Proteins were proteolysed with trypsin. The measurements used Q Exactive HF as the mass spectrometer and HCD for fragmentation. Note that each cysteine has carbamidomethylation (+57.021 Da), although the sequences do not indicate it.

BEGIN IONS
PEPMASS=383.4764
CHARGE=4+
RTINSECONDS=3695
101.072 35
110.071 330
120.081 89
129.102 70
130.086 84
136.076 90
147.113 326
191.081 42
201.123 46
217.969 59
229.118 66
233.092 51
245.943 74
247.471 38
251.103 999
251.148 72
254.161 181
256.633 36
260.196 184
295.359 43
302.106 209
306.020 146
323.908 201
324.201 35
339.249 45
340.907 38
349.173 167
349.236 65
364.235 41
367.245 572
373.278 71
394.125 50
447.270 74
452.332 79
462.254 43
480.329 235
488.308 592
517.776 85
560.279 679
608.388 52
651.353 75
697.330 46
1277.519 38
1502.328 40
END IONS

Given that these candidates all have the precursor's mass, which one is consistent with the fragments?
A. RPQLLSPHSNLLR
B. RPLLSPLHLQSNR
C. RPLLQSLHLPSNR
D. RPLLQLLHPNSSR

D
Per candidate, the matched b and y ions number 3 for A, 3 for B, 5 for C and 7 for D.

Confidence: 99%
Identified fragments:
y(5): 560.279
b(3): 367.245
immonium H: 110.071
b(4): 480.329
b(2): 254.161
y(6)++: 349.173
y(9)-NH3++: 517.776
a(4): 452.332
b(3)-H2O: 349.236
b(5): 608.388
a(3): 339.249
y(8)++: 462.254
internal LLH: 364.235
immonium Q: 101.072